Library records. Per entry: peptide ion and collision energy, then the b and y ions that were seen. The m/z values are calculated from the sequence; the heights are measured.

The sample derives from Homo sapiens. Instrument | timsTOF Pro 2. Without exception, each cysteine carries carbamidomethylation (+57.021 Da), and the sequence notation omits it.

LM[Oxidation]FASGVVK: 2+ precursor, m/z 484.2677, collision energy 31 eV
479.232: 214 b4 | 489.303: 476 y5
560.340: 868 y6 | 623.286: 939 b6
707.409: 999 y7 | 854.444: 797 y8

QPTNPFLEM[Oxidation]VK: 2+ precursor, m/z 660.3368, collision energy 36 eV
522.259: 936 y4 | 538.262: 527 b5
635.343: 999 y5 | 782.412: 637 y6
879.464: 330 y7 | 927.457: 456 b8
1094.555: 283 y9

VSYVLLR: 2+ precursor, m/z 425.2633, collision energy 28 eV
350.171: 999 b3 | 401.287: 439 y3
500.355: 560 y4 | 663.419: 382 y5
750.451: 356 y6

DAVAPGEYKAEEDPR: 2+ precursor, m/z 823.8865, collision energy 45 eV
272.172: 999 y2 | 286.140: 109 b3
357.177: 321 b4 | 516.241: 254 y4
645.284: 368 y5 | 716.321: 652 y6
803.357: 321 b8 | 844.416: 150 y7
931.452: 326 b9 | 1002.489: 248 b10
1007.479: 109 y8 | 1131.532: 300 b11
1193.543: 269 y10 | 1290.596: 528 y11
1361.633: 254 y12 | 1375.601: 549 b13

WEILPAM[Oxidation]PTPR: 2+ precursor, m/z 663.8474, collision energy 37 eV
617.308: 797 y5 | 639.350: 999 b5
785.397: 746 y7 | 898.482: 898 y8
1011.566: 303 y9

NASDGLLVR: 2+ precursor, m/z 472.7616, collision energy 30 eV
274.187: 247 y2 | 387.271: 274 y3
500.355: 211 y4 | 557.377: 346 y5
558.252: 218 b6 | 672.404: 504 y6
759.436: 999 y7 | 830.473: 178 y8

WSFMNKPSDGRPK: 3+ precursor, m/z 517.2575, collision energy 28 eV
244.166: 404 y2 | 378.704: 556 y7^2
457.288: 271 y4 | 499.773: 715 y9^2
565.293: 741 y10^2 | 572.315: 423 y5
638.827: 463 y11^2 | 659.347: 450 y6
666.270: 251 b5 | 682.343: 933 y12^2
756.400: 999 y7 | 998.538: 404 y9

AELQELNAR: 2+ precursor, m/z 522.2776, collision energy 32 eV
201.087: 395 b2 | 246.156: 236 y2
314.171: 257 b3 | 360.199: 257 y3
442.230: 263 b4 | 473.283: 469 y4
602.326: 999 y5 | 730.384: 948 y6
843.468: 901 y7 | 972.511: 172 y8

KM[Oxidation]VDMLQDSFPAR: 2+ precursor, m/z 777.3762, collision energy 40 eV
490.233: 782 b4 | 490.277: 722 y4
577.309: 951 y5 | 621.273: 879 b5
692.336: 662 y6 | 734.358: 602 b6
820.395: 662 y7 | 862.416: 325 b7
933.479: 710 y8 | 977.443: 999 b8
1064.475: 759 b9 | 1064.519: 421 y9
1179.546: 578 y10 | 1211.543: 746 b10
1278.615: 120 y11 | 1425.650: 132 y12

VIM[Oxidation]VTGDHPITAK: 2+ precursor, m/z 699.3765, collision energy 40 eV
213.160: 630 b2 | 319.198: 492 y3
360.195: 592 b3 | 432.282: 684 y4
459.264: 569 b4 | 529.334: 653 y5
560.311: 484 b5 | 666.393: 353 y6
781.420: 161 y7 | 838.442: 983 y8
869.419: 361 b8 | 939.489: 999 y9
966.471: 361 b9 | 1038.558: 845 y10
1079.555: 400 b10 | 1180.603: 292 b11
1185.593: 338 y11 | 1251.640: 69 b12

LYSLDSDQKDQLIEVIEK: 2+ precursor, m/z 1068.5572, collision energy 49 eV
389.239: 704 y3 | 477.271: 999 b4
617.350: 154 y5 | 730.435: 833 y6
794.357: 973 b7 | 843.519: 525 y7
922.415: 781 b8 | 1086.604: 986 y9
1293.596: 410 b11 | 1342.758: 371 y11
1659.844: 115 y14

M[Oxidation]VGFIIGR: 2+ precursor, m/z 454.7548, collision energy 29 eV
304.133: 265 b3 | 345.224: 545 y3
458.309: 447 y4 | 605.377: 405 y5
662.398: 999 y6 | 761.467: 133 y7